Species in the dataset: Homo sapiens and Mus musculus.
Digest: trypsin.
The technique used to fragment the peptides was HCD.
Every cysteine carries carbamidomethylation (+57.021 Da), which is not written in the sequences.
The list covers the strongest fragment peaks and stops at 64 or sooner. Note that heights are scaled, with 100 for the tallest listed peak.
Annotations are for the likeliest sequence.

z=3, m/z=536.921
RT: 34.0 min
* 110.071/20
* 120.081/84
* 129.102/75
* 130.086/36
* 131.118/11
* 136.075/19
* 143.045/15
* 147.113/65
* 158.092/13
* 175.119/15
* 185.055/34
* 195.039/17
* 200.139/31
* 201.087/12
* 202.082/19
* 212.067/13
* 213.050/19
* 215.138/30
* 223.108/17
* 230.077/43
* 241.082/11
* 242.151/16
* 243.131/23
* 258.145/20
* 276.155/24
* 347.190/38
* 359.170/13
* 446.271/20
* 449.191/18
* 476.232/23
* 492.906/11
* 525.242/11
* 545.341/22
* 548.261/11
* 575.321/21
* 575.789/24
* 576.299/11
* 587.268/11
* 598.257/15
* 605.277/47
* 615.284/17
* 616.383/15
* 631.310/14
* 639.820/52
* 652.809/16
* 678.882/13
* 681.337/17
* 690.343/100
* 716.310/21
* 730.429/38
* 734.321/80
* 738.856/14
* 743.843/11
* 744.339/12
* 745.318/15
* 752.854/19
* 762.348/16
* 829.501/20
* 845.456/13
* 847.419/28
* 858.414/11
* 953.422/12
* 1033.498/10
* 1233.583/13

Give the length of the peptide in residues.
Peptide length = 13 residues.

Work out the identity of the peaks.
Imm-F at 120.081, y1-H2O at 129.102, y1-NH3 at 130.086, y1 at 147.113, internal EA at 201.087, a2 at 202.082, b2-H2O at 212.067, b2-NH3 at 213.050, b2 at 230.077, y2-H2O at 258.145, y2 at 276.155, y3 at 347.190, y4 at 476.232, y9++ at 575.789, y5-H2O at 587.268, b5-NH3 at 598.257, y5 at 605.277, b5 at 615.284, y10-NH3++ at 631.310, y10++ at 639.820, y11-H2O++ at 681.337, y11++ at 690.343, y6-H2O at 716.310, y6 at 734.321, y12-NH3++ at 738.856, b6-H2O at 744.339, b6-NH3 at 745.318, b6 at 762.348, b7-NH3 at 858.414

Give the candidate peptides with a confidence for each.
1. DNTQRFLEEEAEK (confidence 0.99)

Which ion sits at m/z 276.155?
The identity of the m/z 276.155 peak is y2: the last 2 residues (EK), charge 1+.